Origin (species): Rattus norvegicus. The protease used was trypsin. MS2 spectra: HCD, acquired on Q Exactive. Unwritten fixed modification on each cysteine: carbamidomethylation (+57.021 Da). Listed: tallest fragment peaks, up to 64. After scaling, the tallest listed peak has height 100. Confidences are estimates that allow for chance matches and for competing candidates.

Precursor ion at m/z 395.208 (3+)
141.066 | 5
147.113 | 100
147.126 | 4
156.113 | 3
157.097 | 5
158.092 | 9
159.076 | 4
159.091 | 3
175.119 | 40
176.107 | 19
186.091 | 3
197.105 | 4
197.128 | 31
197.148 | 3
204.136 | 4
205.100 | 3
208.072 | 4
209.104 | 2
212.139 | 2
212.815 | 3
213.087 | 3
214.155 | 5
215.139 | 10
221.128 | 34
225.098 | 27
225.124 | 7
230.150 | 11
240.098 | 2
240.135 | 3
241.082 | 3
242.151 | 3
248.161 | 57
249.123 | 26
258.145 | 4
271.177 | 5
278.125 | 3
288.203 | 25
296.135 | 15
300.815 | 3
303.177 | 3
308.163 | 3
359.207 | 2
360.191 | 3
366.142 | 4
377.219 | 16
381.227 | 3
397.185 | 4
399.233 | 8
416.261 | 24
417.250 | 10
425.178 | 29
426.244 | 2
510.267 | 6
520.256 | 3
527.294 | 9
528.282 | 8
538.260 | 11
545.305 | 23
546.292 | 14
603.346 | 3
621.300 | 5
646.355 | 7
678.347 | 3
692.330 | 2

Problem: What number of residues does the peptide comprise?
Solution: A total of 10 residues.

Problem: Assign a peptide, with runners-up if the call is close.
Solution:
* SHAELTEQIR [99%]

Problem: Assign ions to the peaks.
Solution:
  175.119 y1
  425.178 b4
  225.098 b2
  288.203 y2
  416.261 y3
  545.305 y4
  296.135 b3
  538.260 b5
  527.294 y4-H2O
  158.092 y1-NH3
  399.233 y3-NH3
  528.282 y4-NH3
  646.355 y5
  510.267 a5
  271.177 y2-NH3
  621.300 b6-H2O
  397.185 a4
  197.105 a2
  520.256 b5-H2O
  278.125 b3-H2O

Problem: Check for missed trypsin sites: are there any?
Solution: There are none.

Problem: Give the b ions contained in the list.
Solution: b2, b3, b4 and b5.